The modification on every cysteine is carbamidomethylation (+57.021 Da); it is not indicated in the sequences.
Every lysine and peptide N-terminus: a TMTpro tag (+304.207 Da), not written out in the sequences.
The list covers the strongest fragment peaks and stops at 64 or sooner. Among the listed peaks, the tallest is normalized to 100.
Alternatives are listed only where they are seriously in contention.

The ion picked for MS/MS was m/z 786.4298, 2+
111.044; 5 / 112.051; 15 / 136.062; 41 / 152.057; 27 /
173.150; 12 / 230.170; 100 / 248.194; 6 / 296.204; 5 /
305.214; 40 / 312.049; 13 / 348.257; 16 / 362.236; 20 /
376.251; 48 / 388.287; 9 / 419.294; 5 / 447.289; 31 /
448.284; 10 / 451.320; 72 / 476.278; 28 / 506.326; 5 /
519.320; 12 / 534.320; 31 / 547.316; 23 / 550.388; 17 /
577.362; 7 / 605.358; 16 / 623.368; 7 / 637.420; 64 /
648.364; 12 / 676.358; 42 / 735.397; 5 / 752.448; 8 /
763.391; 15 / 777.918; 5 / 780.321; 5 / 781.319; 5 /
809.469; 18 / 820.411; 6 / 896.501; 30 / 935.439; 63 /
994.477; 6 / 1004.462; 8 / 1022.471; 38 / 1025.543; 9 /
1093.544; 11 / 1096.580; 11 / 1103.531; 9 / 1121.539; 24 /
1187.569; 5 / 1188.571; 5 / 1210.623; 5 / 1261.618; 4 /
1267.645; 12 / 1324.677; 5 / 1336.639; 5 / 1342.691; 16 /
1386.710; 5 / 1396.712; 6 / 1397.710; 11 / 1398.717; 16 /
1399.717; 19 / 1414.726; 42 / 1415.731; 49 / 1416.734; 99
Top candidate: GNAESGDSVK
Match probability: 99%
Not ruled out: none in contention
Mods: only the fixed ones | Molecular formula: C53[13C]14H112N14[15N]4O24 | Precursor error: +0.2 ppm | Intensity explained: 46% | Bond coverage: 9 of 9 | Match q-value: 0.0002 | Neutral mass: 1570.845 Da | Stretches of unproven order: none
Peak labels: y1 +K 451.320, y2 +V 550.388, y3 +S 637.420, y4 +D 752.448, y5 +G 809.469, y6 +S 896.501, y7 +E 1025.543, y8 +A 1096.580, y9 +N 1210.623, b1 +G 362.236, b2 +N 476.278, b3 +A 547.316, b4 +E 676.358, b5 +S 763.391, b6 +G 820.411, b7 +D 935.439, b8 +S 1022.471, b9 +V 1121.539, b8-H2O 1004.462, b9-H2O 1103.531, a2 448.284, a3 519.320, a4 648.364, a5 735.397, a8 994.477, a9 1093.544, precursor-NH3²⁺ 777.918, cleaved tag 305.214

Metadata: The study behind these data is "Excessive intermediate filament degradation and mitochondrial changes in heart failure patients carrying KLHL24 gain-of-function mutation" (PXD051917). Taxonomy: Homo sapiens. Cleaved with trypsin. The instrument was Orbitrap Exploris 480, and the fragmentation method was HCD.